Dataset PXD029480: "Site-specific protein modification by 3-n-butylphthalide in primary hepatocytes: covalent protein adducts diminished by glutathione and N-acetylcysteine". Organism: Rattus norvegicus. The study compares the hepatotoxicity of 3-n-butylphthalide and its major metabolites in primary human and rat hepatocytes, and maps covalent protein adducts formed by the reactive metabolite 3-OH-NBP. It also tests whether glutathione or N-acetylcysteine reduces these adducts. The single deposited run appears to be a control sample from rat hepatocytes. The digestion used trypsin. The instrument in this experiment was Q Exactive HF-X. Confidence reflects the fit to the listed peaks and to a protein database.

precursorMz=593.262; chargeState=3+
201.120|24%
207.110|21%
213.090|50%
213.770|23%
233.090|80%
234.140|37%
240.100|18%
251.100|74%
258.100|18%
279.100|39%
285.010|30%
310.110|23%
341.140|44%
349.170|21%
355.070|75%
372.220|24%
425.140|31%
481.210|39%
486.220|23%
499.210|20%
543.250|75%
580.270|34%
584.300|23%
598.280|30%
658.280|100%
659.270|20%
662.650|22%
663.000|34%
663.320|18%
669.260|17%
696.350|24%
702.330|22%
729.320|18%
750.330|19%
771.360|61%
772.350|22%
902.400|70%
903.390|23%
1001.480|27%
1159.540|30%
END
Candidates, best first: {"YDPDQGTVMIDGHDSK": "99%"}
Share of listed intensity explained: 45%
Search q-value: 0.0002
Protein: Bile salt export pump (Abcb11, O70127)
Species: Rattus norvegicus
Residues whose order the peaks leave open: Y1-D2, P3-Q5, G6-T7, G12-H13, D14-K16
Marked peaks:
ion	m/z
a2	251.100
b2	279.100
y3	349.170
internal DGHD	425.140
internal PDQGT	499.210
y5	543.250
y11++	580.270
internal PDQGTV	598.280
y6	658.280
y14++	750.330
y7	771.360
y8	902.400
y9	1001.480
y11	1159.540